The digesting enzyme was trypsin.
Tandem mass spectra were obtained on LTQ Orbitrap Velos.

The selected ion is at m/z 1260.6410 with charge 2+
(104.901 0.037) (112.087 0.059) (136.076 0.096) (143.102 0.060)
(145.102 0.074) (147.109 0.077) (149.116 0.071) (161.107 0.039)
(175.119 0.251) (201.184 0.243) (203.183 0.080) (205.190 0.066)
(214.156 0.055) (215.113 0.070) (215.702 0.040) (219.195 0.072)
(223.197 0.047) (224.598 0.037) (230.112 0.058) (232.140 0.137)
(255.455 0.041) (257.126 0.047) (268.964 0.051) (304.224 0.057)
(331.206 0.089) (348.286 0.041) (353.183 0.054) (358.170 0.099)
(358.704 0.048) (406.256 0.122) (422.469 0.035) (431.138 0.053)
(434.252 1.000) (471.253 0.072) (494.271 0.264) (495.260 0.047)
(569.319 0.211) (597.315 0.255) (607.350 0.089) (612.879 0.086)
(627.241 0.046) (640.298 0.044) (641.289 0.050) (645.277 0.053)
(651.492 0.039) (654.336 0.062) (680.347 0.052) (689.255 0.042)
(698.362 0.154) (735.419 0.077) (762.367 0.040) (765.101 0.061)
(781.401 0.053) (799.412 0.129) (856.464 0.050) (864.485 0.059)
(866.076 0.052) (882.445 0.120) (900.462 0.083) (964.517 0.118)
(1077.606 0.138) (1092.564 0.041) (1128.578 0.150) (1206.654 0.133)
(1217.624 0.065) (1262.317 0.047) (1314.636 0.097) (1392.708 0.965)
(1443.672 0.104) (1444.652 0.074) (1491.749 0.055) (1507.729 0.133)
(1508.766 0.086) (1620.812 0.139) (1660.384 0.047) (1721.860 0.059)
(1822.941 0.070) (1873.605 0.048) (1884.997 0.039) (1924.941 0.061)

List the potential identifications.
#1 [iTRAQ8plex]-EYTTTLDGEEITQQIYVGR | 99%

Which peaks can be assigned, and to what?
175.119 (y1); 232.140 (y2); 331.206 (y3); 494.271 (y4); 607.350 (y5); 735.419 (y6); 964.517 (y8); 1077.606 (y9); 1206.654 (y10); 1392.708 (y12); 1507.729 (y13); 1620.812 (y14); 1721.860 (y15); 1822.941 (y16); 434.252 (b1); 597.315 (b2); 698.362 (b3); 799.412 (b4); 900.462 (b5); 1128.578 (b7); 1314.636 (b9); 1443.672 (b10); 215.113 (y2-NH3); 680.347 (b3-H2O); 781.401 (b4-H2O); 882.445 (b5-H2O); 406.256 (a1); 569.319 (a2); 230.112 (int. TQ); 257.126 (int. QQ); 358.170 (int. TQQ); 431.138 (int. DGEE); 471.253 (int. ITQQ); 112.087 (immonium R-NH3); 136.076 (immonium Y)

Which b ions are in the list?
b1, b2, b3, b4, b5, b7, b9 and b10.

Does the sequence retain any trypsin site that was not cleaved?
Missed cleavages: none.